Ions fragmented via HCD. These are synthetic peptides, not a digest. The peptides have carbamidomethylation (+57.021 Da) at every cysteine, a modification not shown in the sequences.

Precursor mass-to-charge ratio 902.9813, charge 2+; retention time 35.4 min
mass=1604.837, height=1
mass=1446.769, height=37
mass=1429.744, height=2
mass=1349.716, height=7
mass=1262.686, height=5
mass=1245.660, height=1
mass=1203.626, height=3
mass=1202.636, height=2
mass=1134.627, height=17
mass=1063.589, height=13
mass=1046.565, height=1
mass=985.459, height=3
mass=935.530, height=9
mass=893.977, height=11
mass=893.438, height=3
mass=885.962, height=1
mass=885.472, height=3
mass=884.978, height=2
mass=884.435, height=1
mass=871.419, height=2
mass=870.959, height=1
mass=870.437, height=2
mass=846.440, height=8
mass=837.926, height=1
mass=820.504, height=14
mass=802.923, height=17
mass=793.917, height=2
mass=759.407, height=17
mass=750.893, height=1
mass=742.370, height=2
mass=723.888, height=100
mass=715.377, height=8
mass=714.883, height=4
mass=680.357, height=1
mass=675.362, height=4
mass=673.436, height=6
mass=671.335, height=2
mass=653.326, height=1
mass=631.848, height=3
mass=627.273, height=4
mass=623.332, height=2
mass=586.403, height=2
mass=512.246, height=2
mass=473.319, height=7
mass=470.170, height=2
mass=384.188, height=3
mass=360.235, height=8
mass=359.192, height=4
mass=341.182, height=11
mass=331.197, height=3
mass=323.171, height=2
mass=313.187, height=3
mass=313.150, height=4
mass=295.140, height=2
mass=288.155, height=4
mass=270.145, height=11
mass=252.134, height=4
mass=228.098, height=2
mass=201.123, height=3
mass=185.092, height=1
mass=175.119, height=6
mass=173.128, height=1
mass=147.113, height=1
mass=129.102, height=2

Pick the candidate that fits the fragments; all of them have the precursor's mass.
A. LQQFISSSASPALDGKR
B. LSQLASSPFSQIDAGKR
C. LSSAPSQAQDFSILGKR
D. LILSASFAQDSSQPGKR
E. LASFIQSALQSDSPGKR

C. A count of matched b and y ions gives 3 for A, 6 for B, 26 for C, 5 for D and 3 for E.

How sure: very strong, 99%
Annotation: a2 = 173.128 | y1 = 175.119 | int. PS = 185.092 | b2 = 201.123 | b3-18 = 270.145 | b3 = 288.155 | int. PSQ-18 = 295.140 | int. PSQ = 313.150 | a4 = 331.197 | b4-18 = 341.182 | b4 = 359.192 | y3 = 360.235 | int. APSQ = 384.188 | y4 = 473.319 | int. PSQAQ = 512.246 | y5 = 586.403 | y11-17^2 = 623.332 | int. PSQAQD = 627.273 | y11^2 = 631.848 | b7-18 = 653.326 | b7 = 671.335 | y6 = 673.436 | y12^2 = 675.362 | y13-18^2 = 714.883 | y13-17^2 = 715.377 | y13^2 = 723.888 | b8 = 742.370 | y14-17^2 = 750.893 | y14^2 = 759.407 | y15-18^2 = 793.917 | y15^2 = 802.923 | y7 = 820.504 | y16-17^2 = 837.926 | y16^2 = 846.440 | b9 = 870.437 | parent-18^2 = 893.977 | y8 = 935.530 | b10 = 985.459 | y9-17 = 1046.565 | y9 = 1063.589 | y10 = 1134.627 | y11-17 = 1245.660 | y11 = 1262.686 | y12 = 1349.716 | y13-17 = 1429.744 | y13 = 1446.769 | y15 = 1604.837